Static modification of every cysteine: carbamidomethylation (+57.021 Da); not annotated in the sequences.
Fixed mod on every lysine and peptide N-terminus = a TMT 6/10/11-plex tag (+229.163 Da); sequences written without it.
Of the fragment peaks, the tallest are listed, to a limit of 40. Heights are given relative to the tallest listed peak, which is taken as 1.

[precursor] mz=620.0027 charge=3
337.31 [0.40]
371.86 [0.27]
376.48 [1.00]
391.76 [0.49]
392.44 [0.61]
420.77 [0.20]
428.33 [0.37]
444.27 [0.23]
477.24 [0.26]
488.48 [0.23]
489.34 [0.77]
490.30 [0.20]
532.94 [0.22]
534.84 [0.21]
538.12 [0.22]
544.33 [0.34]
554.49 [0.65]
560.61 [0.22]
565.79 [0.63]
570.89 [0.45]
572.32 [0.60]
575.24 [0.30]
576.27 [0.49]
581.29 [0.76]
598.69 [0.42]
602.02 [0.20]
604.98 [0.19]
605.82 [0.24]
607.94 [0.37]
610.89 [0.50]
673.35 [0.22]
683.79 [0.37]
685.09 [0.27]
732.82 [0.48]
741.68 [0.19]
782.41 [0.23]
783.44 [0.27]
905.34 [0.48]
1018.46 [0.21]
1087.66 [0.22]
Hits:
#1 SLETSSALS[Phospho]PSLK: 0.99
Mods: phosphorylation on S9
Elemental formula: C72[13C]8H139N16[15N]2O29P
Calculated monoisotopic mass: 1856.9902 Da
Explained intensity: 42%
Measured neutral mass: 1856.986 Da
Order not fixed by the main ion series: S1-A7
Identified fragments: 337.31 = y4^2, 371.86 = y5-H3PO4^2, 376.48 = y1, 420.77 = y5^2, 444.27 = b7-H2O^2, 477.24 = y6^2, 489.34 = y2, 490.30 = y2 M+1, 544.33 = b9-H3PO4^2, 576.27 = y3, 673.35 = y4, 685.09 = b11^2, 732.82 = b12-H2O^2, 741.68 = b12^2, 905.34 = b7, 1018.46 = b8, 1087.66 = b9-H3PO4

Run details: Derived from Homo sapiens. Sample details: strain: HEK293T; material: cells; extract: phosphopeptide enrichment (Fe-NTA); fraction: 6. The proteins had been digested by trypsin. Run on Orbitrap Fusion Lumos, fragmented with CID. MS2 resolution: low (0.5 m/z tolerance).